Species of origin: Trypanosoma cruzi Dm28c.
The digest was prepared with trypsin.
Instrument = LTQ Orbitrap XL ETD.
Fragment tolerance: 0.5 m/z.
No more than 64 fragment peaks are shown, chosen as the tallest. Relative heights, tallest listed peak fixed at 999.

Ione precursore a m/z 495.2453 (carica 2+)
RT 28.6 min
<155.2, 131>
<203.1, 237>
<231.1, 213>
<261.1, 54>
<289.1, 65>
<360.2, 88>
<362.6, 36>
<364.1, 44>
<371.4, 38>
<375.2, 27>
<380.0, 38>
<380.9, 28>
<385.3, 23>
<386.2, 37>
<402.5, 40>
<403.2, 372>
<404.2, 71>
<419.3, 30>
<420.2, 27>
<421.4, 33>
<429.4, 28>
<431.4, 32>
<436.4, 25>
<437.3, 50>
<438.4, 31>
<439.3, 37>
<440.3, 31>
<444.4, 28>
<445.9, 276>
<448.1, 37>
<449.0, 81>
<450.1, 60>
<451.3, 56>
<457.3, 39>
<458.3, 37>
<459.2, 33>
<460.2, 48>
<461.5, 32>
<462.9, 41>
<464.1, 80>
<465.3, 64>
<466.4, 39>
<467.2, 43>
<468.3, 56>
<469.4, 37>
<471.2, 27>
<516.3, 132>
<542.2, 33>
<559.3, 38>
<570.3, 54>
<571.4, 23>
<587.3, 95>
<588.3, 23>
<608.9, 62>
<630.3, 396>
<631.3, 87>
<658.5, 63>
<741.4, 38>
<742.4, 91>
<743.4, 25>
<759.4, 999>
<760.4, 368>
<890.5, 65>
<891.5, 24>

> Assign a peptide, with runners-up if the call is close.
VMENLNNR (99%)

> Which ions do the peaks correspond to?
* 203.1 = a2
* 231.1 = b2
* 289.1 = y2
* 360.2 = b3
* 385.3 = y3-H2O
* 386.2 = y3-NH3
* 403.2 = y3
* 404.2 = y3 isotope
* 445.9 = y7++
* 516.3 = y4
* 559.3 = a5
* 570.3 = b5-NH3
* 571.4 = b5-NH3 isotope
* 587.3 = b5
* 588.3 = b5 isotope
* 630.3 = y5
* 631.3 = y5 isotope
* 741.4 = y6-H2O
* 742.4 = y6-NH3
* 743.4 = y6-NH3 isotope
* 759.4 = y6
* 760.4 = y6 isotope
* 890.5 = y7
* 891.5 = y7 isotope

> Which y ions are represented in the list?
y2, y3, y4, y5, y6 and y7.

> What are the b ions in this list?
b2, b3 and b5.

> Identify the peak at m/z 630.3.
The peak at m/z 630.3 is y5: the last 5 residues (NLNNR), charge 1+.

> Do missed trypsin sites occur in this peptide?
Zero missed sites.